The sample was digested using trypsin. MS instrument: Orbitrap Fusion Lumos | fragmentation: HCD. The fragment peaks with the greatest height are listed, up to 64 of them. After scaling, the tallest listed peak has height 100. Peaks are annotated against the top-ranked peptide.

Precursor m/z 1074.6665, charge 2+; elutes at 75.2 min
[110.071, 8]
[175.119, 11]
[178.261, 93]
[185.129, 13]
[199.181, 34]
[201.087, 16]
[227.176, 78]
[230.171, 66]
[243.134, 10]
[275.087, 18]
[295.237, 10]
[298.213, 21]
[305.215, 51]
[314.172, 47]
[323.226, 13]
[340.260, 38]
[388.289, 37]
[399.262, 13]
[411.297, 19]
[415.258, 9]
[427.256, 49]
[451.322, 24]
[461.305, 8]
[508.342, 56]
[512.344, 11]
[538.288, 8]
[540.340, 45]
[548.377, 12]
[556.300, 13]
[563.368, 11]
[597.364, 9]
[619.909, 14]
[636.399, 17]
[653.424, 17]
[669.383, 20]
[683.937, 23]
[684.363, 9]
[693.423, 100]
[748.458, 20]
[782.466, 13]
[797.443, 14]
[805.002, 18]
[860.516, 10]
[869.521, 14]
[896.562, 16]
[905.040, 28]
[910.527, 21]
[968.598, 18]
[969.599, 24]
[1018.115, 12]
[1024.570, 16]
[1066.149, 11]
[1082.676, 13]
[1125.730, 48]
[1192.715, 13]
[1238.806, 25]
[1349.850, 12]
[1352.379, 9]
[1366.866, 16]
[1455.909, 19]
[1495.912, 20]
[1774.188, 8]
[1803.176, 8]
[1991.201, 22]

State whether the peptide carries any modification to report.
Yes, a TMTpro tag on K10 and a TMTpro tag on K14.

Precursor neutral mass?
Neutral mass = 2 × (m/z − 1.00728) = 2147.318 Da.

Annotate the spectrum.
185.129 (internal LA) | 199.181 (a2) | 201.087 (internal AE) | 227.176 (b2) | 243.134 (internal EL) | 298.213 (internal LLA) | 305.215 (cleaved tag) | 314.172 (internal LAE) | 340.260 (b3) | 411.297 (b4) | 427.256 (internal LLAE) | 451.322 (y1) | 508.342 (y2) | 512.344 (a5) | 540.340 (b5) | 636.399 (y3) | 653.424 (b6) | 683.937 (y7 2+) | 693.423 (y4) | 748.458 (y8 2+) | 782.466 (b7) | 805.002 (y9 2+) | 860.516 (y10-H2O 2+) | 869.521 (y10 2+) | 905.040 (y11 2+) | 910.527 (b8) | 1066.149 (precursor-NH3 2+) | 1125.730 (y5) | 1238.806 (y6) | 1349.850 (y7-NH3) | 1366.866 (y7) | 1455.909 (b10) | 1495.912 (y8)

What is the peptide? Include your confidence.
ILLAELEQLK[TMTpro]GQGK[TMTpro]
Confidence: near certain
Close rivals: -

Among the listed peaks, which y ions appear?
y1, y2, y3, y4, y5, y6, y7, y8, y9, y10 and y11.

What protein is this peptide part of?
Vimentin (Vim, P20152), residues 130 to 143.

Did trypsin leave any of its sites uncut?
Cleavage did not occur after K10; the total is 1.

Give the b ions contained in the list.
b2, b3, b4, b5, b6, b7, b8 and b10.